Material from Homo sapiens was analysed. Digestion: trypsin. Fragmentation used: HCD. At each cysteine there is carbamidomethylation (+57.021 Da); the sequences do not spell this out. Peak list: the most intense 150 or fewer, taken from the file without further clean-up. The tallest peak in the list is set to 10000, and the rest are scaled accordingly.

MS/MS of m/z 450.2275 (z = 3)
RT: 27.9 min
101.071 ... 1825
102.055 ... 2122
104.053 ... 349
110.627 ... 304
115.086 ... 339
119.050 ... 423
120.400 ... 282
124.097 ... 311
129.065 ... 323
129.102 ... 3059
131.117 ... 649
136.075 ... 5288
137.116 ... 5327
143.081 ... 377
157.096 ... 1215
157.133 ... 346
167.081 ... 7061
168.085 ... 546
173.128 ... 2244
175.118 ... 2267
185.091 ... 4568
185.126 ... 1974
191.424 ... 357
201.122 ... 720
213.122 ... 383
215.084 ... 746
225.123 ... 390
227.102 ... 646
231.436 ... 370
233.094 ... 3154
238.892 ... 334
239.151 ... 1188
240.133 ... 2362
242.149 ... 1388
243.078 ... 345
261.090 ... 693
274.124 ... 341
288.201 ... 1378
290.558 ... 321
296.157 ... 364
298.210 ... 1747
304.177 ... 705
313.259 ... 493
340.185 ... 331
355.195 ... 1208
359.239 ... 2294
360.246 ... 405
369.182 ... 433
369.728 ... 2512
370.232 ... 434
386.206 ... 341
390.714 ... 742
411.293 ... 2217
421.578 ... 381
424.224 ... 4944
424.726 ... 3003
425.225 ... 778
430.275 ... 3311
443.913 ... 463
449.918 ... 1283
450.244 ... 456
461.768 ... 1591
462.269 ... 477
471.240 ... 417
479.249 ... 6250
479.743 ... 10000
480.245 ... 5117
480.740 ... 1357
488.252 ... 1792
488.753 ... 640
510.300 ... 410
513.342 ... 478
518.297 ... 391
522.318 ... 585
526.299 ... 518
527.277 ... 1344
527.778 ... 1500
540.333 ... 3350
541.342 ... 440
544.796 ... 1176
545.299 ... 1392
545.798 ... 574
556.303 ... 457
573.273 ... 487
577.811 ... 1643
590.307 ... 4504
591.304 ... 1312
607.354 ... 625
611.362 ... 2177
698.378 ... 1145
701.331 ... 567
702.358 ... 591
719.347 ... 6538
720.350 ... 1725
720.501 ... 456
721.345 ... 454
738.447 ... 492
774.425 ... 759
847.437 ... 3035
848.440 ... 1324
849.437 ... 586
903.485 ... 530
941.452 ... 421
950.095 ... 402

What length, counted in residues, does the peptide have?
Length: 11 residues.

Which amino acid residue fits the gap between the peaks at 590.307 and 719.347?
The two peaks differ by 129.040; this matches glutamate (E), residue mass 129.043.

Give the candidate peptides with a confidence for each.
EMIQKECAAIR
ID confidence: 99%
Alternatives: none

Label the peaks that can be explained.
479.74 = y8-NH3++, 719.35 = y6+, 479.25 = y8-H2O++, 480.25 = y8-NH3++ M+1, 424.22 = y7++, 590.31 = y5+, 430.28 = y4+, 233.09 = a2+, 847.44 = y7+, 424.73 = y7++ M+1, 359.24 = y3+, 175.12 = y1+, 102.06 = a1+, 185.13 = int. AI, 101.07 = imm Q, 488.25 = y8++, 720.35 = y6+ M+1, 545.30 = y9++ M+1, 242.15 = int. IQ, 288.20 = y2+, 848.44 = y7+ M+1, 544.80 = y9++, 425.23 = y7++ M+2, 261.09 = b2+, 488.75 = y8++ M+1, 849.44 = y7+ M+2, 545.80 = y9++ M+2, 701.33 = y6-H2O+, 573.27 = y5-NH3+, 360.25 = y3+ M+1, 143.08 = int. AA, 104.05 = imm M, 157.13 = int. AI-CO, 243.08 = b2-H2O+, 115.09 = int. AA-CO

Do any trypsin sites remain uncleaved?
The count is 1, after K5.

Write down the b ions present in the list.
b2.